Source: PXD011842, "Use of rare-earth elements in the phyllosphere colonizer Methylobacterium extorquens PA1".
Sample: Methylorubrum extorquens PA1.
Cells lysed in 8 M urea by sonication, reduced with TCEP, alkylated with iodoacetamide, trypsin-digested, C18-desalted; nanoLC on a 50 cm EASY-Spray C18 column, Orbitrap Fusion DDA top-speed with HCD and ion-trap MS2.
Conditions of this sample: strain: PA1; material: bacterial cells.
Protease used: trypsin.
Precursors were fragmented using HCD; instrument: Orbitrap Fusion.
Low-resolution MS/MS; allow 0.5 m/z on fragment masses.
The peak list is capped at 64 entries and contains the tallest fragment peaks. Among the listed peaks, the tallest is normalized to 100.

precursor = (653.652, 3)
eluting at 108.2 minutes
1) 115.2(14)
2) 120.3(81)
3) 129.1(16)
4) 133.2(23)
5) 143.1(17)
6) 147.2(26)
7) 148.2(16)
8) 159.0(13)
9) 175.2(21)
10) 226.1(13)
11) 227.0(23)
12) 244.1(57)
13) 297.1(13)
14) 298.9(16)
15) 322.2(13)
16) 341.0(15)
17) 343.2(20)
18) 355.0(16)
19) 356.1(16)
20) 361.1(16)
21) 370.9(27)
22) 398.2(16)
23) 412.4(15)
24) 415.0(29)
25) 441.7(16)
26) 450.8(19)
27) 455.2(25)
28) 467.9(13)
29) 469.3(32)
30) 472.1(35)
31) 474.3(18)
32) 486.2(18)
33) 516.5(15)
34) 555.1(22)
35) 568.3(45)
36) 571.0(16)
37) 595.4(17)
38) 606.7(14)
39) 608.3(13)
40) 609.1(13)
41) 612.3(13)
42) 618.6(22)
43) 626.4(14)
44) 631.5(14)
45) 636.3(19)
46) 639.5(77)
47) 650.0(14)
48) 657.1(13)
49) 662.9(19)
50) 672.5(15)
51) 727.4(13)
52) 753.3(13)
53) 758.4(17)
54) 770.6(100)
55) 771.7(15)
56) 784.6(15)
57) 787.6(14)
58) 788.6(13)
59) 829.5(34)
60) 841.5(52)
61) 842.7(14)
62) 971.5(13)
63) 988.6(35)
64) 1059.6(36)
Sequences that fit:
#1 DQVTEGQAAAFAMAVFFR	99%
Formula: C88H131N23O26S
Calculated mass: 1957.9356 Da
Intensity explained: 52%
Cleavages seen: 13 of 17
Protein: Thymidine phosphorylase (deoA, A0AAX3W9F8)
Protein positions: 32-49
Observed mass: 1957.934 Da
Order taken from the database: D1-Q2, T4-Q7
Identified fragments:
1) 115.2(14) <unknown>
2) 120.3(81) <imm(F)>
3) 129.1(16) <unknown>
4) 133.2(23) <unknown>
5) 143.1(17) <unknown>
6) 147.2(26) <unknown>
7) 148.2(16) <unknown>
8) 159.0(13) <unknown>
9) 175.2(21) <y(1)+>
10) 226.1(13) <b(2)-H2O+>
11) 227.0(23) <unknown>
12) 244.1(57) <b(2)+>
13) 297.1(13) <unknown>
14) 298.9(16) <unknown>
15) 322.2(13) <y(2)+>
16) 341.0(15) <unknown>
17) 343.2(20) <b(3)+>
18) 355.0(16) <unknown>
19) 356.1(16) <unknown>
20) 361.1(16) <unknown>
21) 370.9(27) <unknown>
22) 398.2(16) <unknown>
23) 412.4(15) <unknown>
24) 415.0(29) <unknown>
25) 441.7(16) <b(9)-H2O++>
26) 450.8(19) <b(9)++>
27) 455.2(25) <unknown>
28) 467.9(13) <unknown>
29) 469.3(32) <y(3)+>
30) 472.1(35) <unknown>
31) 474.3(18) <unknown>
32) 486.2(18) <b(10)++>
33) 516.5(15) <unknown>
34) 555.1(22) <unknown>
35) 568.3(45) <y(4)+>
36) 571.0(16) <unknown>
37) 595.4(17) <b(12)++>
38) 606.7(14) <unknown>
39) 608.3(13) <unknown>
40) 609.1(13) <unknown>
41) 612.3(13) <b(6)-H2O+>
42) 618.6(22) <unknown>
43) 626.4(14) <unknown>
44) 631.5(14) <unknown>
45) 636.3(19) <unknown>
46) 639.5(77) <y(5)+>
47) 650.0(14) <unknown>
48) 657.1(13) <unknown>
49) 662.9(19) <unknown>
50) 672.5(15) <unknown>
51) 727.4(13) <unknown>
52) 753.3(13) <unknown>
53) 758.4(17) <b(7)+>
54) 770.6(100) <y(6)+>
55) 771.7(15) <y(6)+ isotope>
56) 784.6(15) <unknown>
57) 787.6(14) <unknown>
58) 788.6(13) <unknown>
59) 829.5(34) <b(8)+>
60) 841.5(52) <y(7)+>
61) 842.7(14) <y(7)+ isotope>
62) 971.5(13) <b(10)+>
63) 988.6(35) <y(8)+>
64) 1059.6(36) <y(9)+>